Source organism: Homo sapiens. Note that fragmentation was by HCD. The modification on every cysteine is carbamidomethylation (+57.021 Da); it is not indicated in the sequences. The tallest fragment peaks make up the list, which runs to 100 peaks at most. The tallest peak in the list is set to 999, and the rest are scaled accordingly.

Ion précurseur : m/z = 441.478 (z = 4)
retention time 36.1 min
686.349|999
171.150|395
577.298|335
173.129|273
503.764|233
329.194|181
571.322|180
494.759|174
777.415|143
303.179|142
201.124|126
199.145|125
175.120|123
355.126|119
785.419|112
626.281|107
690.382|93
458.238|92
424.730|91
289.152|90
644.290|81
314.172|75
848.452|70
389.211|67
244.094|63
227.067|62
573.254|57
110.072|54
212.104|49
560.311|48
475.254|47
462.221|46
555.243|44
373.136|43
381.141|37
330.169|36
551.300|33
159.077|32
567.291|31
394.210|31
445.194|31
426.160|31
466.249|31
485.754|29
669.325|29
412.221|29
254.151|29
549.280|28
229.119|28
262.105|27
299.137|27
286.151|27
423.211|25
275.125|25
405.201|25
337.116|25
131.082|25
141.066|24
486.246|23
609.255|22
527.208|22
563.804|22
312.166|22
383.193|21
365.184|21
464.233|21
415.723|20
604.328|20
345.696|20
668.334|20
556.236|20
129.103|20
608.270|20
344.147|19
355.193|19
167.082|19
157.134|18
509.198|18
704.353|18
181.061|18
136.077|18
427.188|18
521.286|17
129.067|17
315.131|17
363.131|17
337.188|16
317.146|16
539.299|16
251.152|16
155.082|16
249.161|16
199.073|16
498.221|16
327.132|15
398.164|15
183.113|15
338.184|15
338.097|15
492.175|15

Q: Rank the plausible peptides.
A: TVEDQALGTASLHHQR (confidence 0.99)

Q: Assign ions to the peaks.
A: 175.120 y_1, 303.179 y_2, 577.298 y_4, 289.152 y_4 2+, 690.382 y_5, 345.696 y_5 2+, 777.415 y_6, 389.211 y_6 2+, 848.452 y_7, 424.730 y_7 2+, 475.254 y_8 2+, 503.764 y_9 2+, 560.311 y_10 2+, 201.124 b_2, 330.169 b_3, 445.194 b_4, 573.254 b_5, 644.290 b_6, 286.151 y_2-NH3, 423.211 y_3-NH3, 415.723 y_7-H2O 2+, 466.249 y_8-H2O 2+, 494.759 y_9-H2O 2+, 551.300 y_10-H2O 2+, 183.113 b_2-H2O, 427.188 b_4-H2O, 555.243 b_5-H2O, 626.281 b_6-H2O, 173.129 a_2, 131.082 int(GT-CO), 141.066 int(GT-H2O), 159.077 int(GT), 229.119 int(VE), 244.094 int(DQ), 251.152 int(LH), 275.125 int(HH), 315.131 int(DQA), 317.146 int(GTAS), 338.184 int(SLH), 344.147 int(VED), 355.126 int(EDQ-H2O), 373.136 int(EDQ), 110.072 H immonium

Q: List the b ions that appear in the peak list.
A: b2, b3, b4, b5 and b6.